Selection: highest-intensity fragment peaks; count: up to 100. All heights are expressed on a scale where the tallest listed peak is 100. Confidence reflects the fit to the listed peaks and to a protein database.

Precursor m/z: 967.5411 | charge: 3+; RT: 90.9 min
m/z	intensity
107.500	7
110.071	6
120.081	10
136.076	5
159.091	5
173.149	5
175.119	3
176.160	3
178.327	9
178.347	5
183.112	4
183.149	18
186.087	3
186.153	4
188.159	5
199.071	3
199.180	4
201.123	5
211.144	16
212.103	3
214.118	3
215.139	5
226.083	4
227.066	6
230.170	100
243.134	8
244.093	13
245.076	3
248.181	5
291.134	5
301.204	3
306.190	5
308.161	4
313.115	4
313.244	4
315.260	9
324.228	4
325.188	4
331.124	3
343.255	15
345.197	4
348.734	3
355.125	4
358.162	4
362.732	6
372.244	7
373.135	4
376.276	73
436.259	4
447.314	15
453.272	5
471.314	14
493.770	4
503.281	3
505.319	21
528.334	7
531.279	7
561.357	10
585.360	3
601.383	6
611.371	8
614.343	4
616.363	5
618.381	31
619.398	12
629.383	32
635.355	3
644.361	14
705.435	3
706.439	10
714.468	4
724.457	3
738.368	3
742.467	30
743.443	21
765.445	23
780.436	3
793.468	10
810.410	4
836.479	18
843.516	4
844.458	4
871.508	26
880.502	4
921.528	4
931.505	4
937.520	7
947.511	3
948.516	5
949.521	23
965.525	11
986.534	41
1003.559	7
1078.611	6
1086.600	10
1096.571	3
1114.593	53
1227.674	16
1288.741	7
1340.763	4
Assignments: 376.276 (y1) | 447.314 (y2) | 561.357 (y3) | 618.381 (y4) | 765.445 (y5) | 836.479 (y6) | 965.525 (y7) | 1078.611 (y8) | 1288.741 (y10) | 343.255 (b1) | 471.314 (b2) | 528.334 (b3) | 629.383 (b4) | 742.467 (b5) | 871.508 (b6) | 986.534 (b7) | 1114.593 (b8) | 1227.674 (b9) | 1340.763 (b10) | 947.511 (y7-H2O) | 611.371 (b4-H2O) | 724.457 (b5-H2O) | 315.260 (a1) | 714.468 (a5) | 843.516 (a6) | 1086.600 (a8) | 183.112 (int IS-H2O) | 183.149 (int PL-CO) | 186.087 (int QG) | 201.123 (int IS) | 211.144 (int PL) | 212.103 (int NP) | 215.139 (int TL) | 227.066 (int ED-H2O) | 243.134 (int LE) | 244.093 (int DQ) | 245.076 (int ED) | 324.228 (int PLL) | 325.188 (int NPL) | 355.125 (int EDQ-H2O) | 358.162 (int LED) | 373.135 (int EDQ) | 453.272 (int PLLE) | 120.081 (immonium F) | 230.170 (tag ion)
Peptide: [TMT6plex]-IQGTLEDQIISANPLLEAFGNAK[TMT6plex] (prob. 99%)
Calculated mass: 2899.6061 Da
Error: -1.6 ppm
Bond coverage: 19 of 22
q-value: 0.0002
Neutral mass: 2899.601 Da
Order not shown by the fragments: S11-N13, P14-L15

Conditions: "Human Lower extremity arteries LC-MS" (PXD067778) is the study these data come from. Sample origin: Homo sapiens. The sample: material: lower extremity artery. Protein digestion was performed with trypsin. The instrument in this experiment was TripleTOF 5600; ions were fragmented by HCD.